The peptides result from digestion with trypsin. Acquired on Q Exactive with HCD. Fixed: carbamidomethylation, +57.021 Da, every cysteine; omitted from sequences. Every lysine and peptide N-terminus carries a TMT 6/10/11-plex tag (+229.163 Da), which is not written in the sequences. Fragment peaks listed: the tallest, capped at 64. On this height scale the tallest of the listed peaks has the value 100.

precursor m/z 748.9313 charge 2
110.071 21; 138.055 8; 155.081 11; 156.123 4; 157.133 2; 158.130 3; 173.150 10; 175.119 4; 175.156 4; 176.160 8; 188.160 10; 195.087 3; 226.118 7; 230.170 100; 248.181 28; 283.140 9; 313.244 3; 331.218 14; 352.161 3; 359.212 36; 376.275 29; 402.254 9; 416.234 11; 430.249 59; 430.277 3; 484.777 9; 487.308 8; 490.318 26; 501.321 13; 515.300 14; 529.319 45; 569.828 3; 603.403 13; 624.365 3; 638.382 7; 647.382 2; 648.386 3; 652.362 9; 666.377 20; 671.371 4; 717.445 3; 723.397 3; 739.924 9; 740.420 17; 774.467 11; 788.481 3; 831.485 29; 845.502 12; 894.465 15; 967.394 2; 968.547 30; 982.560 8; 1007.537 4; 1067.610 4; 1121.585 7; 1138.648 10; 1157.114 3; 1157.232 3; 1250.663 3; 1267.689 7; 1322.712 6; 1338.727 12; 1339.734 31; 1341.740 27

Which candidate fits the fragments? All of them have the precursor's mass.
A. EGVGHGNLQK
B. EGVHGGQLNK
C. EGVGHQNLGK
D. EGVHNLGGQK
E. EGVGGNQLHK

Result: B, EGVHGGQLNK.

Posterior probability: 0.99
Peak assignments:
376.28	y1
490.32	y2
603.40	y3
788.48	y5
845.50	y6
982.56	y7
1138.65	y9
569.83	y9++
359.21	b1
416.23	b2
515.30	b3
652.36	b4
894.47	b7
1007.54	b8
1121.59	b9
331.22	a1
487.31	a3
624.37	a4
739.92	prec-H2O++
740.42	prec-NH3++
110.07	immonium H
230.17	whole tag